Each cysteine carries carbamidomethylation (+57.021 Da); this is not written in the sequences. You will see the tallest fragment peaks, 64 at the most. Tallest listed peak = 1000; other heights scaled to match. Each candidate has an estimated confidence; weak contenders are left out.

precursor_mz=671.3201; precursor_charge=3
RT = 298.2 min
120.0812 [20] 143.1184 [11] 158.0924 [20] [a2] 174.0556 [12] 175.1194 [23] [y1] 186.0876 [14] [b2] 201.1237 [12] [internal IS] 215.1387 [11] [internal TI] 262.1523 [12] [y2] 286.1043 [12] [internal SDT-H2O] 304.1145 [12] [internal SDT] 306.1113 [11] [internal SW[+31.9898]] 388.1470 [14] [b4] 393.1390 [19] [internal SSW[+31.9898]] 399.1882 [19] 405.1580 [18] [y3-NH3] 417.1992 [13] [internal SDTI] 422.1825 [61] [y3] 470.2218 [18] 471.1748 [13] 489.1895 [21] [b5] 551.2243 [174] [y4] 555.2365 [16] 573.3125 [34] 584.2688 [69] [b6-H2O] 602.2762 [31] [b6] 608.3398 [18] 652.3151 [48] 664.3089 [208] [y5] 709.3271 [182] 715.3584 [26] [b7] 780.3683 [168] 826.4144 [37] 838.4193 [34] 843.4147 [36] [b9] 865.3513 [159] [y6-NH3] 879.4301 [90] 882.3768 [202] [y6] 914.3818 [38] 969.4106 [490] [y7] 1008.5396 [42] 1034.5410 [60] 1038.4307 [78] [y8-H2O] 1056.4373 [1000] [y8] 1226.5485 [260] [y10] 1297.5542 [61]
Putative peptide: NASDTILAGISSW[+31.9898]IECSR
ID confidence: 0.90
Chemical formula: C83H134N24O32S
Theoretical neutral mass: 2010.9317 Da
Mass error: +3.4 ppm
Bonds covered: 15 of 17
Residues whose order the peaks leave open: N1-A2, S3-D4

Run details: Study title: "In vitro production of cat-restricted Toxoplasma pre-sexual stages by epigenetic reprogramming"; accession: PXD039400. Organisms in this study: Homo sapiens and Toxoplasma gondii RH. Sample conditions: strain: RH AP2XII-1 mAID / AP2XI-2 mAID; material: infected human foreskin fibroblast cells; genotype: AP2XII-1 and AP2XI-2 conditional double knockdown (auxin-inducible degron); treatment: indole-3-acetic acid (AP2 depletion); time: 48 h; medium: DMEM with 10% fetal bovine serum. Cleavage enzyme: trypsin. These spectra were measured on Q Exactive HF.